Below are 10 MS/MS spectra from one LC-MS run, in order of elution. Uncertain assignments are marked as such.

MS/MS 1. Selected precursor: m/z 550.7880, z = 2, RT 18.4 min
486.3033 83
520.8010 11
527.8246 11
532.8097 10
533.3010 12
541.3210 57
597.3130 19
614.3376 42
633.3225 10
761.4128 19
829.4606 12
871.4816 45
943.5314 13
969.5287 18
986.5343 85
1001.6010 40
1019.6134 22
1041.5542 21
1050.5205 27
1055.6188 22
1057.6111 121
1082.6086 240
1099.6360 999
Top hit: none found

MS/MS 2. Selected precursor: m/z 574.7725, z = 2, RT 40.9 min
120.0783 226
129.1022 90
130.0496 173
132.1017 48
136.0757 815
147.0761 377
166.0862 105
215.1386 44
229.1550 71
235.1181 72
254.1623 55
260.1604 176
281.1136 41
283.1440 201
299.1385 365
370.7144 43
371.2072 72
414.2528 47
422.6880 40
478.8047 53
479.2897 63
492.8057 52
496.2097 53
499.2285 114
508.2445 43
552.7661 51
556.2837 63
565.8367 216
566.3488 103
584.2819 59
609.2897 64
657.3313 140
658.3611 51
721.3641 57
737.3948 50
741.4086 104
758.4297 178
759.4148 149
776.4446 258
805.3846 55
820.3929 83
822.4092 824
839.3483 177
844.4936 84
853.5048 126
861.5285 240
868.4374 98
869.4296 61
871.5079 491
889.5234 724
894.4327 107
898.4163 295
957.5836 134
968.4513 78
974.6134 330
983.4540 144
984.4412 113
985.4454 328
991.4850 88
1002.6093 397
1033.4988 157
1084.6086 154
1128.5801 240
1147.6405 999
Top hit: YYTRLGNDF, very likely, 90%
Annotation: imm. F = 120.0783, imm. Y = 136.0757, y1+ = 166.0862, y2+ = 281.1136, a2+ = 299.1385, a4+ = 556.2837, b4+ = 584.2819, y6+ = 721.3641, y7-NH3+ = 805.3846, y7+ = 822.4092, b7+ = 868.4374, y8-NH3+ = 968.4513, b8+ = 983.4540

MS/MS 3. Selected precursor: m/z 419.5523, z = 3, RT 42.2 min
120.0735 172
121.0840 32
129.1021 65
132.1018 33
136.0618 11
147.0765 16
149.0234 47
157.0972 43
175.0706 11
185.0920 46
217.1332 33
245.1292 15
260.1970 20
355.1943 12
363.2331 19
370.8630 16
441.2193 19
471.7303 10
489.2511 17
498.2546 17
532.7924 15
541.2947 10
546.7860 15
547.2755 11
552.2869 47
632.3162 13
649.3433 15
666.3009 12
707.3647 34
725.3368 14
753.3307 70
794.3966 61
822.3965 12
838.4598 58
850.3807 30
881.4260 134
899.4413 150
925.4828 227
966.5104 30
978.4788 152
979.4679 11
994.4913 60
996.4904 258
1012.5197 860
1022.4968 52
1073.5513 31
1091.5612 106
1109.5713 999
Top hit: none found

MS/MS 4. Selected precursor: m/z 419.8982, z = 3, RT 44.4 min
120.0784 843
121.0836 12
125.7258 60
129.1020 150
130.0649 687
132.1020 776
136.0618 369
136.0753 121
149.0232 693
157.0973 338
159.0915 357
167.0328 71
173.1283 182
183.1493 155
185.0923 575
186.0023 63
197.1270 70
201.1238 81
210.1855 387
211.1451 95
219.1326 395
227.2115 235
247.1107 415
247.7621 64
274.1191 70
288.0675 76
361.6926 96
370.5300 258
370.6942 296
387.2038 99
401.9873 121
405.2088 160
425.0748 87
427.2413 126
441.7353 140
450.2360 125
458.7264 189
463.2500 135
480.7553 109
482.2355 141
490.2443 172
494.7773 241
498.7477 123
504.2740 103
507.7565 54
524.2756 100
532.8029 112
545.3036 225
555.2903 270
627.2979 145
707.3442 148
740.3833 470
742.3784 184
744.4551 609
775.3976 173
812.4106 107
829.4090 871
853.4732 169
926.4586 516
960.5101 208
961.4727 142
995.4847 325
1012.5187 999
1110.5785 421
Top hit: LPSPAHHLWSL, very likely, 85%
Annotation: y1+ = 132.1020, imm. W = 159.0915, a2+ = 183.1493, y2-H2O+ = 201.1238, b2+ = 211.1451, y2+ = 219.1326, b7-H2O++ = 361.6926, b7++ = 370.6942, y3-H2O+ = 387.2038, y3+ = 405.2088, b8++ = 427.2413, y8++ = 480.7553, internal-PSPAH = 490.2443, y9++ = 524.2756, internal-PSPAHH = 627.2979, b7+ = 740.3833, internal-PAHHLW = 742.3784, b8+ = 853.4732, y8+ = 960.5101

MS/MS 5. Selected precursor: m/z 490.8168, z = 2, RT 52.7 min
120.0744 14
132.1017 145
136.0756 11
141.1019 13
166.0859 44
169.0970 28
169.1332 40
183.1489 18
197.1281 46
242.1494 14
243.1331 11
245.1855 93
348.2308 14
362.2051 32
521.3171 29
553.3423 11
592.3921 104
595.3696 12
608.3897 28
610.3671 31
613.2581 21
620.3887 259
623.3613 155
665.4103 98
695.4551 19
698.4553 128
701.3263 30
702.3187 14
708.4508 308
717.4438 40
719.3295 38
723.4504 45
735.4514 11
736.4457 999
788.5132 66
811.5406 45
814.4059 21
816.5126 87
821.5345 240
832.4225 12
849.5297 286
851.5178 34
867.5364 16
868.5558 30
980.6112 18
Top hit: LPRGLAGALL, very likely, 90%
Annotation: y1+ = 132.1017, a2+ = 183.1489, internal-GLA = 242.1494, y2+ = 245.1855, b6+ = 608.3897, b7+ = 665.4103, a8+ = 708.4508, b8+ = 736.4457, a9+ = 821.5345, b9+ = 849.5297, y9+ = 867.5364

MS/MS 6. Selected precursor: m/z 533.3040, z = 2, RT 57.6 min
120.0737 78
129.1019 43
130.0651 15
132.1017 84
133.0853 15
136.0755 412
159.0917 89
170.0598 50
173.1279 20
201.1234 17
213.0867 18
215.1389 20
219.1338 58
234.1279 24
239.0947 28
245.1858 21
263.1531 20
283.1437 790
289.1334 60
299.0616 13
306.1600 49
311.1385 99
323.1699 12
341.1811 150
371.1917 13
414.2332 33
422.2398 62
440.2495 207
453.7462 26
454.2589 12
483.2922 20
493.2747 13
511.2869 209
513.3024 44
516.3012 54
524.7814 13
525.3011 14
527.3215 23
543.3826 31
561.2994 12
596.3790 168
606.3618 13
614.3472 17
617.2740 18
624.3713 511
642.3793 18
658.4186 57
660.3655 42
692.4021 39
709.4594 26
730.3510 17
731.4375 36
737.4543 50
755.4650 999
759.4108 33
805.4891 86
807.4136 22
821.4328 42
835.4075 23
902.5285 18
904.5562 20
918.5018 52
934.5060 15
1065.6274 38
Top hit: unassigned

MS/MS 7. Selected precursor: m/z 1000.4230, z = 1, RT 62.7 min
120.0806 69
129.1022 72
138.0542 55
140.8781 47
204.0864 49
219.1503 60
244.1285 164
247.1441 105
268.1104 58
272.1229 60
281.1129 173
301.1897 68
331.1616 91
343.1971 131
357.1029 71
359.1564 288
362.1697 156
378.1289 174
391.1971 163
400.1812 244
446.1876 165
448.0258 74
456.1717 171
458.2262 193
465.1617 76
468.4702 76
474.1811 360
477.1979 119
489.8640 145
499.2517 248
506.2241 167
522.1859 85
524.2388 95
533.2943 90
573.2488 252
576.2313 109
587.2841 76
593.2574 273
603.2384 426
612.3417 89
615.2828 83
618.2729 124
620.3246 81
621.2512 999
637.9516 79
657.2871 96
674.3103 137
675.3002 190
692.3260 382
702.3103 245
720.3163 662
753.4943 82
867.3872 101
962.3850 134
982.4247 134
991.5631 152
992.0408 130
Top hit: VFDDSGVFD, very likely, 95%
Annotation: imm. F = 120.0806, a2+ = 219.1503, internal-SGV = 244.1285, b2+ = 247.1441, y2+ = 281.1129, internal-DSGV = 359.1564, b3+ = 362.1697, internal-FDD = 378.1289, internal-SGVF = 391.1971, internal-FDDS = 465.1617, b4+ = 477.1979, y5-H2O+ = 506.2241, y5+ = 524.2388, a6+ = 593.2574, b6-H2O+ = 603.2384, b6+ = 621.2512, a7+ = 692.3260, b7-H2O+ = 702.3103, b7+ = 720.3163, b8+ = 867.3872

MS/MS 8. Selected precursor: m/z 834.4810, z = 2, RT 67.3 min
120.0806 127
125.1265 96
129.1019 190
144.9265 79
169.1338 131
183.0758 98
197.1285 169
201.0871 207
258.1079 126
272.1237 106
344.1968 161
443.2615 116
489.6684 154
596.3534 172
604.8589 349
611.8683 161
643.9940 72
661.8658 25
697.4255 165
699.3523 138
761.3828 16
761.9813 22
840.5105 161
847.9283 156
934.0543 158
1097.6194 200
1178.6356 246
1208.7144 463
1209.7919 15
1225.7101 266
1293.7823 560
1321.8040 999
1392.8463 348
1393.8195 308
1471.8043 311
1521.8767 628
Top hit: VPFVQLRPLSALAEAG, near certain, 99%
Annotation: imm. F = 120.0806, a2+ = 169.1338, internal-AE-H2O = 183.0758, b2+ = 197.1285, internal-AE = 201.0871, y3-H2O+ = 258.1079, internal-AEA = 272.1237, b3+ = 344.1968, b4+ = 443.2615, b11-NH3++ = 596.3534, b11++ = 604.8589, b7+ = 840.5105, y11+ = 1097.6194, b11+ = 1208.7144, y12+ = 1225.7101, b12+ = 1321.8040, b13+ = 1392.8463, y14+ = 1471.8043, b14+ = 1521.8767

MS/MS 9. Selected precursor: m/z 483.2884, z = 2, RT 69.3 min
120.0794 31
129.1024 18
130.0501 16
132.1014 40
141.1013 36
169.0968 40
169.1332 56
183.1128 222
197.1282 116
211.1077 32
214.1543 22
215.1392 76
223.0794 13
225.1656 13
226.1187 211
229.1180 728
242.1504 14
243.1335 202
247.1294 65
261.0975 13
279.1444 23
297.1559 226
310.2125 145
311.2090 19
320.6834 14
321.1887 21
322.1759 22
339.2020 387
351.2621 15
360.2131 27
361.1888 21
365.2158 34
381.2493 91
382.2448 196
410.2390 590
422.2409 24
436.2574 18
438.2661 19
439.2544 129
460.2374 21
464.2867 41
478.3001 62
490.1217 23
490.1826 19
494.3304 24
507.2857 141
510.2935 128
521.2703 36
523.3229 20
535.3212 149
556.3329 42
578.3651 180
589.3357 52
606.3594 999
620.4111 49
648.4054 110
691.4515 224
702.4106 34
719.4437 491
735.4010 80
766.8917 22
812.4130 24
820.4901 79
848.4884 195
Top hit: APQLPVLEV, very likely, 95%
Annotation: a2+ = 141.1013, b2+ = 169.0968, internal-PV-CO = 169.1332, internal-PV = 197.1282, internal-QL-CO = 214.1543, internal-LE-CO = 215.1392, internal-PQ = 226.1187, y2-H2O+ = 229.1180, internal-QL = 242.1504, internal-LE = 243.1335, y2+ = 247.1294, b3-H2O+ = 279.1444, b3+ = 297.1559, internal-LPV = 310.2125, internal-PQL = 339.2020, y3+ = 360.2131, a4+ = 382.2448, b4+ = 410.2390, internal-PQLP = 436.2574, internal-PVLE = 439.2544, b5+ = 507.2857, internal-PQLPV = 535.3212, y5+ = 556.3329, a6+ = 578.3651, b6-NH3+ = 589.3357, b6+ = 606.3594, internal-PQLPVL = 648.4054, a7+ = 691.4515, b7-NH3+ = 702.4106, b7+ = 719.4437, a8+ = 820.4901, b8+ = 848.4884

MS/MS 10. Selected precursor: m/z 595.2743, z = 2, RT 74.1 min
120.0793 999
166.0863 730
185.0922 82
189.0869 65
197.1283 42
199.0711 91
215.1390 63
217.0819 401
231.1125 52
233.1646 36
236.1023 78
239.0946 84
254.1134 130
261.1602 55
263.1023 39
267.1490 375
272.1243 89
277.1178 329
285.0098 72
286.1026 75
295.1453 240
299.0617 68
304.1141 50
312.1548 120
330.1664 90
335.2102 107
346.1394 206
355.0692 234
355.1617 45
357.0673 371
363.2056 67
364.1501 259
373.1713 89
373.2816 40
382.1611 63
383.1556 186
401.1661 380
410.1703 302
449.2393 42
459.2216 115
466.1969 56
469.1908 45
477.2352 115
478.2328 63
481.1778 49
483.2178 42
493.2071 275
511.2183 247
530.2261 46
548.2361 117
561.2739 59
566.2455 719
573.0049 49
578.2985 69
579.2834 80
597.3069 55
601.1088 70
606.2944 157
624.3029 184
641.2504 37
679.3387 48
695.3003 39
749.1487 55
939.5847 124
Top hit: FFDTLPSSEF, near certain, 99%
Annotation: imm. F = 120.0793, y1+ = 166.0863, internal-PS = 185.0922, internal-DT-CO = 189.0869, internal-TL-H2O = 197.1283, internal-DT-H2O = 199.0711, internal-TL = 215.1390, internal-DT = 217.0819, internal-PSS-H2O = 254.1134, internal-FD = 263.1023, a2+ = 267.1490, internal-PSS = 272.1243, y2-H2O+ = 277.1178, internal-SSE-H2O = 286.1026, b2+ = 295.1453, internal-SSE = 304.1141, internal-DTL-H2O = 312.1548, internal-DTL = 330.1664, y3-H2O+ = 364.1501, y3+ = 382.1611, internal-PSSE = 401.1661, b3+ = 410.1703, y4+ = 469.1908, internal-FDTL = 477.2352, b4-H2O+ = 493.2071, b4+ = 511.2183, y5-H2O+ = 548.2361, y5+ = 566.2455, b5-H2O+ = 606.2944, b5+ = 624.3029

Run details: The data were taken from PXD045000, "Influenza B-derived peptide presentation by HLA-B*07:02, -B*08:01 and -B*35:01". Taxon: Homo sapiens. Sample details: strain: C1R.B*07:02; material: B-lymphoblastoid cells; genotype: transfected with HLA-B*07:02; treatment: uninfected; extract: HLA class I peptides immunopurified with W6/32 antibody; fraction: pool 7. The analysis was done without digesting the sample with a protease. Instrument for these spectra: Q Exactive.